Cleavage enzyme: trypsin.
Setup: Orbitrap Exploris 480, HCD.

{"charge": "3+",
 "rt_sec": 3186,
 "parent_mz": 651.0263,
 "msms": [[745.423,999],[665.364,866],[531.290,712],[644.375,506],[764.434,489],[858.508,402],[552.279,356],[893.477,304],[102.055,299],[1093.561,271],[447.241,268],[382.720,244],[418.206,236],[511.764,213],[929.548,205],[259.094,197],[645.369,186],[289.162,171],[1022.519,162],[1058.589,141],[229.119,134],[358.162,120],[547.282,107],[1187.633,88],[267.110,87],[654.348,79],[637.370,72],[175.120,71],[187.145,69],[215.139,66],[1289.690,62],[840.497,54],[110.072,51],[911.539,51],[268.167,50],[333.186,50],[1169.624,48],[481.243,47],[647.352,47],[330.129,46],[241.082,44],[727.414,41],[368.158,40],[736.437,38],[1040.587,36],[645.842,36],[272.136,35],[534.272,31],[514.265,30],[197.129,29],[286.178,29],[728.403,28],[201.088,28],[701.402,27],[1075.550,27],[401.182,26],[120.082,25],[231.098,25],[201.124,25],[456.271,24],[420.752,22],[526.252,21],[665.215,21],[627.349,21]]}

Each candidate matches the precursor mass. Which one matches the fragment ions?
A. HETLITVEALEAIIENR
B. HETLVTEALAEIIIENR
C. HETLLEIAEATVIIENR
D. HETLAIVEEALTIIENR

D
Tally of matched b and y ions: 9 for A, 9 for B, 9 for C and 25 for D.

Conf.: very strong, 99%
Annotation: E immonium 102.055 | H immonium 110.072 | y1 175.120 | internal-TL-CO 187.145 | internal-TL-H2O 197.129 | internal-EA 201.088 | internal-VE-CO 201.124 | internal-TL 215.139 | internal-VE 229.119 | internal-ET 231.098 | internal-EE-H2O 241.082 | internal-EE 259.094 | b2 267.110 | internal-TLA-H2O 268.167 | y2-NH3 272.136 | internal-TLA 286.178 | y2 289.162 | internal-EEA 330.129 | b6(2+) 333.186 | internal-VEE 358.162 | b3 368.158 | b7(2+) 382.720 | y3-NH3 401.182 | y3 418.206 | y7-H2O(2+) 420.752 | b8(2+) 447.241 | y8-H2O(2+) 456.271 | b4 481.243 | b9(2+) 511.764 | y4-NH3 514.265 | y4 531.290 | b5-H2O 534.272 | b10(2+) 547.282 | b5 552.279 | y5-NH3 627.349 | a6 637.370 | y5 644.375 | b6-H2O 647.352 | b12(2+) 654.348 | b6 665.364 | y6-H2O 727.414 | y6-NH3 728.403 | a7 736.437 | y6 745.423 | b7 764.434 | y7-H2O 840.497 | y7 858.508 | b8 893.477 | y8-H2O 911.539 | y8 929.548 | b9 1022.519 | y9-H2O 1040.587 | y9 1058.589 | b10-H2O 1075.550 | b10 1093.561 | y10-H2O 1169.624 | y10 1187.633 | b12-H2O 1289.690